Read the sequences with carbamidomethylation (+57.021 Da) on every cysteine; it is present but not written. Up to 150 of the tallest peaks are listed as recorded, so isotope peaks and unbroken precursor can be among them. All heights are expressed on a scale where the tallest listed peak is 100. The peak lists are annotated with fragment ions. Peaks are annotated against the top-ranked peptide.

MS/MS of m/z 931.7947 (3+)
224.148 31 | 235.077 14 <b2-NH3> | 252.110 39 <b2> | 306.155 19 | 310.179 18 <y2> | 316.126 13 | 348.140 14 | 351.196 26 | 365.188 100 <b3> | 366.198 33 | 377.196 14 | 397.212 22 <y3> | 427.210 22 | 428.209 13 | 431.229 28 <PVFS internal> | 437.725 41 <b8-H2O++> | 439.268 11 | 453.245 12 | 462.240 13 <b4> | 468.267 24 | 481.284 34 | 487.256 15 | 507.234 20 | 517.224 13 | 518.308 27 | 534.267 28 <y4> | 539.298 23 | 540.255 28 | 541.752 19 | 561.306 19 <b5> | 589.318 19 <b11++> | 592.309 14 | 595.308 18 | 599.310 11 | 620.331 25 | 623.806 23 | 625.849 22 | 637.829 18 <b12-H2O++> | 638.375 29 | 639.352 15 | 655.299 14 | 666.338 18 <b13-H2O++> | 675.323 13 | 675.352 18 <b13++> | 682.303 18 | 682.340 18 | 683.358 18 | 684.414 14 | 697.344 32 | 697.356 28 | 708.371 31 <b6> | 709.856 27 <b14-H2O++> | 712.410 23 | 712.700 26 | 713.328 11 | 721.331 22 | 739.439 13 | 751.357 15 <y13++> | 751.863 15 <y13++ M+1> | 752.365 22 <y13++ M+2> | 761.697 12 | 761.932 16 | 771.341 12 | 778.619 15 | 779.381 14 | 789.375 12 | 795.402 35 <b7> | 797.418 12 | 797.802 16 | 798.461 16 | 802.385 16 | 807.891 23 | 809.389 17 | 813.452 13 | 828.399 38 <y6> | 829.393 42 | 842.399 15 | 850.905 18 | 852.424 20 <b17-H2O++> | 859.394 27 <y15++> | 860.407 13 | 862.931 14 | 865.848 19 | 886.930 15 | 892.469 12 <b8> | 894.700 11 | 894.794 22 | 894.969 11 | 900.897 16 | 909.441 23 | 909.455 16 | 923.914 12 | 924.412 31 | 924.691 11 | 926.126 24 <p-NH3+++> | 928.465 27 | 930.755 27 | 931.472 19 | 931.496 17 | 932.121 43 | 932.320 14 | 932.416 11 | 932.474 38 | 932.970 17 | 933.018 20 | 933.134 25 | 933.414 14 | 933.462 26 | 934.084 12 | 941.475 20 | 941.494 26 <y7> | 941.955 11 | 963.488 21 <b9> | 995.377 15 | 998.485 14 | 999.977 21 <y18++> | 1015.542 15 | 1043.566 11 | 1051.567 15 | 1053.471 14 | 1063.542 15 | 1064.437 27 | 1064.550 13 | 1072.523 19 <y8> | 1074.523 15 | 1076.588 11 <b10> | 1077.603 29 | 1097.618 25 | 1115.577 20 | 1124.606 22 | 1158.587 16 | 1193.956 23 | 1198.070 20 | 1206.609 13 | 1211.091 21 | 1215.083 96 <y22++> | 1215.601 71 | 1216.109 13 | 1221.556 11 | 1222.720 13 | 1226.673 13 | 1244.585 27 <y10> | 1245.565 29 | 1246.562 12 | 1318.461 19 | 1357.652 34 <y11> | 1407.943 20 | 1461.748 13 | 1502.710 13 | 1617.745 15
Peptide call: NHIPVFSPALTDGSLGDMIFFHSYK [confident, 99%]
Modified residues: none | Chemical formula: C130H189N31O36S | Calculated monoisotopic mass: 2792.3632 Da | Cleavages seen: 20 of 24 | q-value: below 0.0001 | Source protein: Deoxyhypusine synthase (DHPS, P49366) | Protein positions: 227-251 | Protein's organism: Homo sapiens | Observed mass: 2792.362 Da

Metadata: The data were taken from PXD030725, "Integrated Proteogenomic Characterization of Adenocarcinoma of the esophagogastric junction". Source organism: Homo sapiens. The sample: material: esophagogastric junction tissue. Cleavage enzyme: trypsin. For these measurements the instrument was autoflex.